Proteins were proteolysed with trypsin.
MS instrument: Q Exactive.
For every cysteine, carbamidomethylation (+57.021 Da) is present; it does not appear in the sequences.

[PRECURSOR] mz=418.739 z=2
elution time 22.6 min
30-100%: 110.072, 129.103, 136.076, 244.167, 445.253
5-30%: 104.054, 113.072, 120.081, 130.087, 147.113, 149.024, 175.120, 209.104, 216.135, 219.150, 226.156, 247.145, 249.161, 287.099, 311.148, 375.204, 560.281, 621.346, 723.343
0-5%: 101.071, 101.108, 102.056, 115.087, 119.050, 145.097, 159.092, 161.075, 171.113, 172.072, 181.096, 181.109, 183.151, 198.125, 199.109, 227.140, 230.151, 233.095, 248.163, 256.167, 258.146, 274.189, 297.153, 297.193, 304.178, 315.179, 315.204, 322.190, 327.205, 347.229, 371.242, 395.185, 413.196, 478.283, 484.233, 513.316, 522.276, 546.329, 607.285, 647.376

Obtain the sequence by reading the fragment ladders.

Precursor m/z 418.739, charge 2+, neutral mass 835.463 Da.

For the y series, read from the C-terminus and start from water plus a proton (19.018):
y1 147.113: +128.095 = K
y2 244.167: +97.054 = P
y3 375.204: +131.037 = M
y4 522.276: +147.072 = F
y5 621.346: +99.070 = V
Remainder from the last y ion to MH+: 215.12 = a gap, perhaps K + S

b ions read from the N-terminal end; the starting point is a proton (1.007):
b2 216.135: +215.128 = a gap, perhaps K + S
b3 315.204: +99.069 = V

Result: [gap 215.128]VFMPK, incomplete where a mass is shown.

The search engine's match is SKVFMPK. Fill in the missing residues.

215.128: SK, 215.127 by calculation
Calculated mass 835.463 Da; observed 835.463 Da.

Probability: 99%
Fragment ions:
- 147.11: y1+
- 244.17: y2+
- 375.20: y3+
- 522.28: y4+
- 621.35: y5+
- 216.14: b2+
- 315.20: b3+
- 129.10: y1-H2O+
- 130.09: y1-NH3+
- 226.16: y2-H2O+
- 227.14: y2-NH3+
- 198.13: b2-H2O+
- 199.11: b2-NH3+
- 297.19: b3-H2O+
- 101.11: immonium K
- 104.05: immonium M
- 120.08: immonium F